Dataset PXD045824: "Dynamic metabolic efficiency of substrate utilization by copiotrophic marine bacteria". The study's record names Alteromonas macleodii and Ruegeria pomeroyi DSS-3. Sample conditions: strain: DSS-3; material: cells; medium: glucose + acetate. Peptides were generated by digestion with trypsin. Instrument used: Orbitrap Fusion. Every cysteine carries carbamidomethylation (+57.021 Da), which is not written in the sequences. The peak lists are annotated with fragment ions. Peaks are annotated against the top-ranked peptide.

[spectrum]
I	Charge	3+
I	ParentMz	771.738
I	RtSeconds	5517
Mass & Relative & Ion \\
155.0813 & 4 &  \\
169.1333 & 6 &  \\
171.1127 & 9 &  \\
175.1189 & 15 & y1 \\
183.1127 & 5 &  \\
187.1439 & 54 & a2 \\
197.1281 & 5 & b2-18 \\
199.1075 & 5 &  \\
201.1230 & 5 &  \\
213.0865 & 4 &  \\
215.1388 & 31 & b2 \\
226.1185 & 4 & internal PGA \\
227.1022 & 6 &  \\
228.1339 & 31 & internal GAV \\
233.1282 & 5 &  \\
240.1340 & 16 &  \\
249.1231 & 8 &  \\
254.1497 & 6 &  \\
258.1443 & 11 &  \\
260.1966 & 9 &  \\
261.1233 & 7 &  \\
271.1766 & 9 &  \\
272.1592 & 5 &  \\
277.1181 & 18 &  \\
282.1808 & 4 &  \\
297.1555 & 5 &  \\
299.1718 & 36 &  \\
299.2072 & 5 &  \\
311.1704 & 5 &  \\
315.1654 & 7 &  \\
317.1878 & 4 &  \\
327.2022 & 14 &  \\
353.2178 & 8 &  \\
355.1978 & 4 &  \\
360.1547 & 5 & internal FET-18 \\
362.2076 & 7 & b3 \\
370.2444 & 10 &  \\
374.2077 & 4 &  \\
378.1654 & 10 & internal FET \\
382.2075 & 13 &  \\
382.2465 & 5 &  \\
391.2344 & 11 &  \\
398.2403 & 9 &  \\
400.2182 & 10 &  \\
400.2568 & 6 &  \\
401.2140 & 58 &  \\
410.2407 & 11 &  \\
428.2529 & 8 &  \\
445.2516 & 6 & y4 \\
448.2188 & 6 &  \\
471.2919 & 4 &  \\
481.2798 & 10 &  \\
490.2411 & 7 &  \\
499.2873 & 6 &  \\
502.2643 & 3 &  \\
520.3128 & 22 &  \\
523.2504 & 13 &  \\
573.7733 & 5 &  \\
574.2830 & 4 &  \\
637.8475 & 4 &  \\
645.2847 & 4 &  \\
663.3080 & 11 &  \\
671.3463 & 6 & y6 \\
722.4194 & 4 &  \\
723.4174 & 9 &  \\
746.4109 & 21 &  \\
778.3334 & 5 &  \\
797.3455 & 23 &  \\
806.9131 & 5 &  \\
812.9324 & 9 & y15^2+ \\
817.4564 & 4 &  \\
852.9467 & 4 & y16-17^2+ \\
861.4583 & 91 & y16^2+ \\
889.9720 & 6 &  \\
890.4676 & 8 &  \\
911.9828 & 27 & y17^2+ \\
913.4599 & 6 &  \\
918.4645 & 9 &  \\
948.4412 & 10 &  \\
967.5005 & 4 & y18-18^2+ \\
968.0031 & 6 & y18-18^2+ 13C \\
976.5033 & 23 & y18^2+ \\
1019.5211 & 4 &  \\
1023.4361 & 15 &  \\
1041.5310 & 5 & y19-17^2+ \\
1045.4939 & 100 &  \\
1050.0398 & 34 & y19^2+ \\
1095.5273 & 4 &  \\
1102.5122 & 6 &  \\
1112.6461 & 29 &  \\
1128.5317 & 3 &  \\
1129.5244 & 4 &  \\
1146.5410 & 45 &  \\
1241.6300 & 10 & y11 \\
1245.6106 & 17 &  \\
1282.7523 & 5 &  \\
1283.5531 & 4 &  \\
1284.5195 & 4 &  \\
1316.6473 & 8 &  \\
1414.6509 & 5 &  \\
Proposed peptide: TLFETPGAVRPVLCTPEQAAR
Est. probability: 99%
PTMs: only the fixed ones; Monoisotopic mass: 2312.1947 Da; Matched intensity: 32%; Source protein: UDP-3-O-acyl-N-acetylglucosamine deacetylase (lpxC, Q5LU53); Protein's organism: Ruegeria pomeroyi; Order taken from the database: T1-L2, G7-R10, P11-T15, P16-E17, Q18-A20
Probably co-isolated: KGFDSFDPEPYLK/2 at m/z 771.88, with y2 260.20, b4 448.22, y4 520.31, y6 746.41, b7 797.35, b9 1023.44, y9 1095.53, b11 1283.55, y12 1414.65